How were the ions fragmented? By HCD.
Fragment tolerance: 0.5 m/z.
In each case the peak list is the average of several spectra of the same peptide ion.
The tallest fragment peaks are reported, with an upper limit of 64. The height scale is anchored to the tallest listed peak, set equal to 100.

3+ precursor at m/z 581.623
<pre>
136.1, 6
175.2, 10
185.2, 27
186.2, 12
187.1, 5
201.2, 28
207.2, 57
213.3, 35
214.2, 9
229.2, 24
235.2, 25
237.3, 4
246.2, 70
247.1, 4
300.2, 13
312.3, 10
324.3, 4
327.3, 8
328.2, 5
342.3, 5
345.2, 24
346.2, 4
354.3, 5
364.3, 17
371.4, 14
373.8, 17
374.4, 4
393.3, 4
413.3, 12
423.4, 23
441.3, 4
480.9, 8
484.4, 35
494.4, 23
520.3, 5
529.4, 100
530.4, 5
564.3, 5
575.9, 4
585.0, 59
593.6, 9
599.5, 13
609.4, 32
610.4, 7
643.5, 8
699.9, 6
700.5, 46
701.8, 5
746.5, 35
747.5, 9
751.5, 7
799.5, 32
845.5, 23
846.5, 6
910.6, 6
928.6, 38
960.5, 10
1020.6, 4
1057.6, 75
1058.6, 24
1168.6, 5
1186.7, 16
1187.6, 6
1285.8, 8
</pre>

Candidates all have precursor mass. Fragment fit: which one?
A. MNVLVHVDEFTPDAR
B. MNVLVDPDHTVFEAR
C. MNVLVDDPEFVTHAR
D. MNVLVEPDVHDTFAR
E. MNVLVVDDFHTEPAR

Choose D, MNVLVEPDVHDTFAR.

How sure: 0.99
What each peak is: 175.2: y1 +R, 393.3: y3 +FA, 494.4: y4 +T, 609.4: y5 +D, 746.5: y6 +H, 373.8: y6^2, 845.5: y7 +V, 423.4: y7^2, 960.5: y8 +D, 480.9: y8^2, 1057.6: y9 +P, 529.4: y9^2, 1186.7: y10 +E, 593.6: y10^2, 1285.8: y11 +V, 643.5: y11^2, 699.9: y12^2 +L, 345.2: b3 +MNV, 520.3: y9-H2O^2, 1168.6: y10-H2O, 585.0: y10-H2O^2, 327.3: b3-H2O, 229.2: b2-NH3 or y2-NH3, 246.2: b2 or y2, 575.9: p-H2O^3, 610.4: y5+i, 747.5: y6+i, 846.5: y7+i, 1058.6: y9+i, 1187.6: y10+i